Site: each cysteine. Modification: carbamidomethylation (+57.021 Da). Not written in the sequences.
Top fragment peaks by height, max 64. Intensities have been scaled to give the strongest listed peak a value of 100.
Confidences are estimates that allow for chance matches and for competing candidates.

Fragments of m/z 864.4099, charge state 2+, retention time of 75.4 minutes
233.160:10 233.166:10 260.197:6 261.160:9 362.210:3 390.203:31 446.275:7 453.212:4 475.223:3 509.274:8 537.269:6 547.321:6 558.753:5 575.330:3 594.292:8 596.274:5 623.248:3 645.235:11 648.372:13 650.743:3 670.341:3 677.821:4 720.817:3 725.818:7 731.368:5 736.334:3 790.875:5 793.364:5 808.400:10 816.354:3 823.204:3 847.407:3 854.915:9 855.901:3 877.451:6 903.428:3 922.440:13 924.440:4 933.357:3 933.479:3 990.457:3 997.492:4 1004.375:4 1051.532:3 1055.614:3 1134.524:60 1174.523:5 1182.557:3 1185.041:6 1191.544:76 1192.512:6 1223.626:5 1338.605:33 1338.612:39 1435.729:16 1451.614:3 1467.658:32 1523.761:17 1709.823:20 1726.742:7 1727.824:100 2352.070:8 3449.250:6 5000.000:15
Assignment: FLEFGPDNCTTWIK [very strong, 99%]
Monoisotopic mass: 1726.8025 Da
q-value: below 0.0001
Measured neutral mass: 1726.805 Da
Identified fragments: 1191.544 = y10, 1134.524 = y9, 1338.612 = y11, 1467.658 = y12, 390.203 = b3, 648.372 = y5, 922.440 = y7, 233.166 = a2, 808.400 = y6, 261.160 = b2, 594.292 = b5, 509.274 = a4, 725.818 = y12-NH3^2, 446.275 = y3, 537.269 = b4, 547.321 = y4, 260.197 = y2, 1174.523 = y10-NH3, 596.274 = y10^2, 790.875 = y13^2, 453.212 = y7-NH3^2, 362.210 = a3, 855.901 = precursor-NH3^2

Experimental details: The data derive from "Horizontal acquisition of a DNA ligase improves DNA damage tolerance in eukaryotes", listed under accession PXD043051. The sample is from Adineta vaga. Sample conditions: material: whole animal soluble protein extract. Cleavage enzyme: trypsin. The instrument was timsTOF Pro.